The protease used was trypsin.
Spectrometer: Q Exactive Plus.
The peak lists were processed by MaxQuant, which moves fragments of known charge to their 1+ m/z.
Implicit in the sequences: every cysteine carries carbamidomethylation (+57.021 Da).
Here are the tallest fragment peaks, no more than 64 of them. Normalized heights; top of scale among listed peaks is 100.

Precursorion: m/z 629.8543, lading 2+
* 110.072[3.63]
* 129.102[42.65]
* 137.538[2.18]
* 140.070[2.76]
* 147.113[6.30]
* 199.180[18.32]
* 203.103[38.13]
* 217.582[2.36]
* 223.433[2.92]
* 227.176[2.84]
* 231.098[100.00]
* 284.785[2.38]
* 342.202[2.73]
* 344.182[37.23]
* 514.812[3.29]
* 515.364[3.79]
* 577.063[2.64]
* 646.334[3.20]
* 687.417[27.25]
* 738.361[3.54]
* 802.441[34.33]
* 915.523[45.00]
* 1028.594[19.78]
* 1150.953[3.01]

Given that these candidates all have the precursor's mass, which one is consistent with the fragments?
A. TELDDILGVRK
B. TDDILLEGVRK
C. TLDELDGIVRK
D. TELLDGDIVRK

TELLDGDIVRK (D).

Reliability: near certain, 99%
Labelled peaks: 129.10 y1-H2O, 147.11 y1, 199.18 internal LL-CO, 203.10 a2, 227.18 internal LL, 231.10 b2, 342.20 internal LLD, 344.18 b3, 514.81 y9²⁺, 515.36 y4, 687.42 y6, 802.44 y7, 915.52 y8, 1028.59 y9